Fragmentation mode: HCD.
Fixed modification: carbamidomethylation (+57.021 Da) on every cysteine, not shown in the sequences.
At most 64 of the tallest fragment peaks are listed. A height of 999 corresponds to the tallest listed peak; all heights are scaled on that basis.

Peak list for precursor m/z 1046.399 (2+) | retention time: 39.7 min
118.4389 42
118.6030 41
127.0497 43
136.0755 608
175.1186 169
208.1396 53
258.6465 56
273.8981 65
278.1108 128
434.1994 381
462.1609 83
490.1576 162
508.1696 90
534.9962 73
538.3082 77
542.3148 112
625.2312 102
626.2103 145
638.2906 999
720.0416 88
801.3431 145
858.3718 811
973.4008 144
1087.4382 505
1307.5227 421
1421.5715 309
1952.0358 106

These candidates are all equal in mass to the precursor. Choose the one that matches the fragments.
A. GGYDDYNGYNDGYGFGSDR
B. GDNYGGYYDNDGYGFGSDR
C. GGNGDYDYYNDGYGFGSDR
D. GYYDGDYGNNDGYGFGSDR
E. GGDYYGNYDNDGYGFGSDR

Answer: A (GGYDDYNGYNDGYGFGSDR).

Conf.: 0.99
Marked peaks:
* 136.0755 = immonium Y
* 175.1186 = y1
* 278.1108 = b3
* 434.1994 = y4
* 490.1576 = b5-H2O
* 508.1696 = b5
* 638.2906 = y6
* 801.3431 = y7
* 858.3718 = y8
* 973.4008 = y9
* 1087.4382 = y10
* 1307.5227 = y12
* 1421.5715 = y13